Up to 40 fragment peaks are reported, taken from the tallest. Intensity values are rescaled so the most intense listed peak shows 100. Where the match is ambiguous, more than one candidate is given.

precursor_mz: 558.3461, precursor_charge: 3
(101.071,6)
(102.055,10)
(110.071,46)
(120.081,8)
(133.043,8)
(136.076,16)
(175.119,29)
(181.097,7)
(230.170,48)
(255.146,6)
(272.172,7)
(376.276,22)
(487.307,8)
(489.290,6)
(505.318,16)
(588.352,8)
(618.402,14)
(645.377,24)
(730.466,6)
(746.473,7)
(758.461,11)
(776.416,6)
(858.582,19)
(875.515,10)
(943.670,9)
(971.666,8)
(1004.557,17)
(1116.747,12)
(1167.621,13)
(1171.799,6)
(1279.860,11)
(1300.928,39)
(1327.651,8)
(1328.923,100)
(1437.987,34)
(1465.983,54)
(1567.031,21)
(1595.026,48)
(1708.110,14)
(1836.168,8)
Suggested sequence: (+229.16)-ASTVGLPTVLEK(+229.16), good
Modifications: a TMT 6/10/11-plex tag on the N-terminus and a TMT 6/10/11-plex tag on K12
Chemical formula: C70[13C]8H135N15[15N]2O22
Precursor error: -0.7 ppm
Protein match: Peroxisomal bifunctional enzyme (EHHADH, Q08426)
Location: 667-678
Species: Homo sapiens
Fragment annotation: imm(E) 102.055; intact tag 230.170; y1 376.276; y2-H2O 487.307; b3 489.290; y2 505.318; b4 588.352; y3 618.402; b5 645.377; a6 730.466; b6 758.461

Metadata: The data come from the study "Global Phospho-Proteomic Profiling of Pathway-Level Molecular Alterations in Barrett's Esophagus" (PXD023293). The sample was taken from Homo sapiens. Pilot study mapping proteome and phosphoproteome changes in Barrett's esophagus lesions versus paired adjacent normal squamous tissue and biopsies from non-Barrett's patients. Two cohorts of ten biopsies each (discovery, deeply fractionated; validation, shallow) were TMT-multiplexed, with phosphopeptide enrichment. enzyme=trypsin. The peptides were measured on Q Exactive HF-X. Charge deconvolution was applied to those fragments whose charge was readable.